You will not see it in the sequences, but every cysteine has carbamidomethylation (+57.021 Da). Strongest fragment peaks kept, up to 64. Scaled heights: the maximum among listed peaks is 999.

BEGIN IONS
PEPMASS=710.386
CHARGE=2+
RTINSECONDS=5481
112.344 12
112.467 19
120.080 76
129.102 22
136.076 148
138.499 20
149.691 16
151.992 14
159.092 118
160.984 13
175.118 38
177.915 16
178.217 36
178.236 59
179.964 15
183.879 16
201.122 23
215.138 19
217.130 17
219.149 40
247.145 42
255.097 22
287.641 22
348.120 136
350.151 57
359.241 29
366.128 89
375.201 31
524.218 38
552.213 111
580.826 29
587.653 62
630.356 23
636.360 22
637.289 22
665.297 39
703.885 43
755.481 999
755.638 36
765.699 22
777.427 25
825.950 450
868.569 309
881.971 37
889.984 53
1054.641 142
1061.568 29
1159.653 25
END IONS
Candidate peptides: {"DSYWLPSLVLAR": "90%"}
Modifications: none
Share of listed intensity explained: 61%
Cleavages seen: 5 of 11
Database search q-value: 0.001
Observed mass: 1418.757 Da
Assignments:
755.481	y7
868.569	y8
136.076	Y immonium
1054.641	y9
348.120	b3-H2O
159.092	W immonium
552.213	b4
366.128	b3
350.151	internal YW
665.297	b5
524.218	a4
175.118	y1
359.241	y3

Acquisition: Proteins were subjected to digestion with trypsin. Data were collected with HCD fragmentation on Orbitrap Fusion Lumos.